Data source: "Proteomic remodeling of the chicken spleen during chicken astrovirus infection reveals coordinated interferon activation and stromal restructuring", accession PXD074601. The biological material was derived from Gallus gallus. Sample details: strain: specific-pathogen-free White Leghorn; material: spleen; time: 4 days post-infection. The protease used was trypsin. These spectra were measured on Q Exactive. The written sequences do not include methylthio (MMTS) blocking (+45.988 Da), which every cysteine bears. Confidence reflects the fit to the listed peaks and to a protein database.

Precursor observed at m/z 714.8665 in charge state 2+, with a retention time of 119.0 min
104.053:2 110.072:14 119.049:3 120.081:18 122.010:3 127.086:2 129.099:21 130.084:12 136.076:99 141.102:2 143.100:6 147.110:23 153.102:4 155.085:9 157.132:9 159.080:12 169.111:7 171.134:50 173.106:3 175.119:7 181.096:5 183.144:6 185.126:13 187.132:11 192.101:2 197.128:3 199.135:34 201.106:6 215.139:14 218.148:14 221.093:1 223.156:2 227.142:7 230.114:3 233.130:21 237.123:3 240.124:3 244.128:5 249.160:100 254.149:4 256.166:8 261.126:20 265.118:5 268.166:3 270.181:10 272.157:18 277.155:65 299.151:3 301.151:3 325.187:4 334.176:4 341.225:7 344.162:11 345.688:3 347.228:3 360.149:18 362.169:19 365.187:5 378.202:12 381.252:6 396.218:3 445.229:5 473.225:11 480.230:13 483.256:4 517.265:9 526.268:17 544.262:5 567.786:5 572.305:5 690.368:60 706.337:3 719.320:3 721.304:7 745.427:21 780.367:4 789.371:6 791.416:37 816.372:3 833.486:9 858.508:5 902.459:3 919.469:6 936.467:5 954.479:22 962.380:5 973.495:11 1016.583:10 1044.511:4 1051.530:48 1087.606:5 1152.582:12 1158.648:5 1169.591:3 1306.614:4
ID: YLTPYTPICIAK
Reliability: 99%
Other candidates: nothing close
Elemental formula: C67H105N13O17S2; Calculated mass: 1427.7193 Da; Cleavages seen: 7 of 11; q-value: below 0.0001; Source protein: Xaa-Pro aminopeptidase 1 (XPNPEP1, A0A8V0ZD89); Taxon: Gallus gallus
What each peak is: y1-NH3 at 130.084; immonium Y at 136.076; LT-H2O internal at 197.128; LT internal at 215.139; y2 at 218.148; YT-CO internal at 237.123; a2 at 249.160; YT internal at 265.118; b2 at 277.155; TPY-H2O internal at 344.162; y6++ at 345.688; TPY internal at 362.169; b3 at 378.202; PICI internal at 473.225; y4 at 480.230; y9-H2O++ at 517.265; y9++ at 526.268; PICIA internal at 544.262; y10-H2O++ at 567.786; PYTPI internal at 572.305; y6 at 690.368; PYTPIC internal at 721.304; y7 at 791.416; y8-H2O at 936.467; y8 at 954.479; y9 at 1051.530; y10 at 1152.582